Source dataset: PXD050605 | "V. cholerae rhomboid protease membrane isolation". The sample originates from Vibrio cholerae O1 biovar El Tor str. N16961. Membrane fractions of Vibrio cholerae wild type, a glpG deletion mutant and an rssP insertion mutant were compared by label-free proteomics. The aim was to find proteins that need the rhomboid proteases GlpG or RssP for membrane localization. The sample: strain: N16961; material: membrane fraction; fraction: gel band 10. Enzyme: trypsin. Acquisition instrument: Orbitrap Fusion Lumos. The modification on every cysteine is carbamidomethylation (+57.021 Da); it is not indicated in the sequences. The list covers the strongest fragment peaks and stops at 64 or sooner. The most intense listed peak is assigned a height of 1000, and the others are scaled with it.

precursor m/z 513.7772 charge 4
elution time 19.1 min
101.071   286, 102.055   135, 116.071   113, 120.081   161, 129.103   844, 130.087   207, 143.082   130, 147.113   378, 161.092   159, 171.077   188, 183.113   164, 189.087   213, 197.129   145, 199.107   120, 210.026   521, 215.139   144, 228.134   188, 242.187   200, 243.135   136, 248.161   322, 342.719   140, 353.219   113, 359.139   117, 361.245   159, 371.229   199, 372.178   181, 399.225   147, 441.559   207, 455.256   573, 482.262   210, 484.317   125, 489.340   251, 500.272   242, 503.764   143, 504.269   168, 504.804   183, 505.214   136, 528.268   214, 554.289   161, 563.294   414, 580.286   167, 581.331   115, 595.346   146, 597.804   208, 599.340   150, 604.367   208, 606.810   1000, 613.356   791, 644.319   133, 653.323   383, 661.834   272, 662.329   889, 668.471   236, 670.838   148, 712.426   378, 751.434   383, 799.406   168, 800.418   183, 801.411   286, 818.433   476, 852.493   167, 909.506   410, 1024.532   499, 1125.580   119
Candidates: {"LKELEVQSTDGTFDKLTK": "very strong, 99%"}
PTMs: none
Calculated monoisotopic mass: 2051.0787 Da
Error: +0.5 ppm
Bond coverage: 15 of 17
From protein: Small ribosomal subunit protein uS2 (rpsB, Q9KPV2)
Residues: 114-131
Taxon: Vibrio cholerae
Order not fixed by the main ion series: L1-K2, G11-T12
Peak labels:
101.071   286 Imm-Q, 102.055   135 Imm-E, 116.071   113 y2-NH3++, 120.081   161 Imm-F, 129.103   844 y1-H2O, 130.087   207 y1-NH3, 143.082   130 n/a, 147.113   378 y1, 161.092   159 internal ST-CO, 171.077   188 internal ST-H2O, 183.113   164 n/a, 189.087   213 internal ST, 197.129   145 internal LT-H2O, 199.107   120 n/a, 210.026   521 n/a, 215.139   144 internal LT, 228.134   188 internal VQ, 242.187   200 b2, 243.135   136 internal EL, 248.161   322 y2, 342.719   140 n/a, 353.219   113 b3-H2O, 359.139   117 n/a, 361.245   159 y3, 371.229   199 b3, 372.178   181 internal ELE, 399.225   147 n/a, 441.559   207 n/a, 455.256   573 y8++, 482.262   210 n/a, 484.317   125 b4, 489.340   251 y4, 500.272   242 internal KELE, 503.764   143 y9-H2O++, 504.269   168 y9-H2O++ iso1, 504.804   183 n/a, 505.214   136 n/a, 528.268   214 n/a, 554.289   161 y10-H2O++, 563.294   414 y10++, 580.286   167 n/a, 581.331   115 n/a, 595.346   146 b5-H2O, 597.804   208 y11-H2O++, 599.340   150 n/a, 604.367   208 y5, 606.810   1000 y11++, 613.356   791 b5, 644.319   133 n/a, 653.323   383 n/a, 661.834   272 y12-H2O++, 662.329   889 y12-NH3++, 668.471   236 n/a, 670.838   148 y12++, 712.426   378 b6, 751.434   383 y6, 799.406   168 n/a, 800.418   183 n/a, 801.411   286 n/a, 818.433   476 n/a, 852.493   167 n/a, 909.506   410 y8, 1024.532   499 y9, 1125.580   119 y10